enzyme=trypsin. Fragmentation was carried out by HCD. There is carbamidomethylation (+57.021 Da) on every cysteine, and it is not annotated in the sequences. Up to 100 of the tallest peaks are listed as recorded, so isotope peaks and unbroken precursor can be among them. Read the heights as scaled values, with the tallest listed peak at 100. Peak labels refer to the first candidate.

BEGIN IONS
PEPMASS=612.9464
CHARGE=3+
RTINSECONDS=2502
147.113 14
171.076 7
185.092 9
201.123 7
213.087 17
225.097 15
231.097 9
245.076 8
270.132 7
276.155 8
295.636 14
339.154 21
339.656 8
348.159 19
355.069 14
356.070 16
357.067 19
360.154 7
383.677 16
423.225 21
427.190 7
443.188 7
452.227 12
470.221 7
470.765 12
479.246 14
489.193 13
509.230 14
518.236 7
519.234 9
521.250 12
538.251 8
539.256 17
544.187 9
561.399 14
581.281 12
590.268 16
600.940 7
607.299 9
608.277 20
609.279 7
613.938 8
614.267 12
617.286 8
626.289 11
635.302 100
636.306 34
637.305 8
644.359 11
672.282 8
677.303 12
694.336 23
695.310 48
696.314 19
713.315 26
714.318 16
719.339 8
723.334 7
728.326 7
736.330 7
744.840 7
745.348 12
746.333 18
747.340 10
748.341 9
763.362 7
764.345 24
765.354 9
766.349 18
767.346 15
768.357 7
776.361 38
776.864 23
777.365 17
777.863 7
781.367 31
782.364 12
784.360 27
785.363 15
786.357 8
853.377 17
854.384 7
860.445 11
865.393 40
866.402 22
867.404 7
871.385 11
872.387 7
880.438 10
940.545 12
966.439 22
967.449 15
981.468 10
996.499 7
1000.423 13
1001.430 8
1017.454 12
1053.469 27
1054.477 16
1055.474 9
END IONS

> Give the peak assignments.
- y1+, 147.113
- y2+, 276.155
- y3+, 423.225
- y4+, 538.251
- y5+, 635.302
- y6+, 764.345
- y7+, 865.393
- y8+, 966.439
- y9+, 1053.469
- b2+, 225.097
- b4+, 452.227
- b5+, 539.256
- b5++, 270.132
- b6+, 626.289
- b7+, 713.315
- b8+, 784.360
- b9+, 871.385
- y5-H2O+, 617.286
- y6-H2O+, 746.333
- y9-H2O++, 518.236
- b5-H2O+, 521.250
- b6-H2O+, 608.277
- b7-H2O+, 695.310
- b7-H2O++, 348.159
- b8-H2O+, 766.349
- b8-H2O++, 383.677
- b9-H2O+, 853.377
- b9-H2O++, 427.190
- PD-CO internal, 185.092
- SL internal, 201.123
- PD internal, 213.087
- TE internal, 231.097
- PDF internal, 360.154
- EPDF internal, 489.193
- b6-H2O+ isotope, 609.279
- y5+ isotope, 636.306
- y5+ 2nd isotope, 637.305
- b7-H2O+ isotope, 696.314
- b7+ isotope, 714.318
- y6-H2O+ isotope, 747.340
- y6-H2O+ 2nd isotope, 748.341
- y6+ isotope, 765.354
- b8-H2O+ isotope, 767.346
- b8+ isotope, 785.363
- b9-H2O+ isotope, 854.384
- y7+ isotope, 866.402
- y7+ 2nd isotope, 867.404
- b9+ isotope, 872.387
- y8+ isotope, 967.449
- y9+ isotope, 1054.477
- y9+ 2nd isotope, 1055.474

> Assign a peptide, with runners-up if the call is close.
HSLNSSSASTTEPDFQ[Deamidated]K
Assignment confidence: 0.99
Other candidates: none found